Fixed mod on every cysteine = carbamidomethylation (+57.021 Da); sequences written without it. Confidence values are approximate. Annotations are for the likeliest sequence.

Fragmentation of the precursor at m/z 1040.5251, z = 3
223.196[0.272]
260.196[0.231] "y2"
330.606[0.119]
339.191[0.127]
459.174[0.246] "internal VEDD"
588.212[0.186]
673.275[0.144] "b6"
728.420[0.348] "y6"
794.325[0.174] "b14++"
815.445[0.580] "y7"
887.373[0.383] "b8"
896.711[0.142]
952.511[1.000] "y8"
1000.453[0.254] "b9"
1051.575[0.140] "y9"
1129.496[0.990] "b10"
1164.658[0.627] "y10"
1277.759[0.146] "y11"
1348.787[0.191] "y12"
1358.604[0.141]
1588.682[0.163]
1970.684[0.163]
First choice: AMFAHDDVLEVEDDLAAIIVHSPEEIIK (0.90)
Share of listed intensity explained: 81%
Bonds covered: 13 of 27
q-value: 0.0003
Protein: LysC-like protein (NVIE_016530, A0A060HQY2)
Location: 140-167
Protein's organism: Nitrososphaera viennensis

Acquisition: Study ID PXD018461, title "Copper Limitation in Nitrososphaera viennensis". The sample material stems from Nitrososphaera viennensis EN76. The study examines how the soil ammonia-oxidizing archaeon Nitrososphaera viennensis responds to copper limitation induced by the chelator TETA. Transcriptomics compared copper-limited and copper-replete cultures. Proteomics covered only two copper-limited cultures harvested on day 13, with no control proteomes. The proteins had been digested by trypsin. Mass spectrometer: Q Exactive Plus. Fragment peaks have been charge-reduced to 1+ wherever their charge could be determined.